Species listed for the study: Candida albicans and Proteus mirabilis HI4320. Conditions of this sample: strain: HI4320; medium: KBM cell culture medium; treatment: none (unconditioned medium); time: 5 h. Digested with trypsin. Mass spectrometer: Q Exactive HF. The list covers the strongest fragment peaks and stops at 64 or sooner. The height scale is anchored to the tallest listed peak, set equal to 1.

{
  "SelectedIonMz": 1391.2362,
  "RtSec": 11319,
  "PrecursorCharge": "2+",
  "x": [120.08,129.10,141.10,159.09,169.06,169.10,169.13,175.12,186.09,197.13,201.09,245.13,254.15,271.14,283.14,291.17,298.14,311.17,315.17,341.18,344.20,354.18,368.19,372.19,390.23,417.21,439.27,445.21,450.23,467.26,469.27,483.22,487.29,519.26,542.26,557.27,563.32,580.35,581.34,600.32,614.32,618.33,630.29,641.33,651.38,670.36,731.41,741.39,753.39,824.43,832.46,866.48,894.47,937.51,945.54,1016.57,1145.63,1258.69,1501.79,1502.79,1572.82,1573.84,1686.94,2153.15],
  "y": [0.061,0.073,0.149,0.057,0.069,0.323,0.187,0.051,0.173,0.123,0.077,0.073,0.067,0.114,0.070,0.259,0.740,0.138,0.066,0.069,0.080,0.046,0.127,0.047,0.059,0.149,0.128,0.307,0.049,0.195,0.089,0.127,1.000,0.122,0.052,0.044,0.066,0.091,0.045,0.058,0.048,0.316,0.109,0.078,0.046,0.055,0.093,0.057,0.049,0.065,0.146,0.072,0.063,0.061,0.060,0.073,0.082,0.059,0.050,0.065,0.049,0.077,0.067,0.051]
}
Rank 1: GQPAEFPVNGVIAGWIEALTLMPVGSK
Estimated probability: 99%
Elemental formula: C128H201N31O36S | Precursor mass error: +0.3 ppm | Share of listed intensity explained: 81% | From protein: Peptidyl-prolyl cis-trans isomerase (fklB, B4F285) | Organism: Proteus mirabilis | Observed mass: 2780.458 Da | Residues whose order the peaks leave open: G1-Q2, P7-I12, G14-W15, G25-K27
Interpreted peaks:
120.08  immonium F
129.10  y1-H2O
141.10  int PA-CO
159.09  immonium W
169.06  b2-NH3
169.10  int PA
169.13  int PV-CO
186.09  b2
197.13  int PV
201.09  int AE
245.13  int FP
254.15  int PVG
271.14  int VNG
283.14  b3
291.17  y3
298.14  int PAE
311.17  int PVN
341.18  int PVGS
344.20  int FPV
354.18  b4
368.19  int PVNG
390.23  y4
445.21  int PAEF
467.26  int PVNGV
469.27  y5-H2O
483.22  b5
487.29  y5
542.26  int PAEFP
580.35  int PVNGVI
600.32  y6-H2O
618.33  y6
630.29  b6
641.33  int PAEFPV
731.41  y7
832.46  y8
945.54  y9
1016.57  y10
1145.63  y11
1258.69  y12
1501.79  y14
1502.79  y14 isotope
1572.82  y15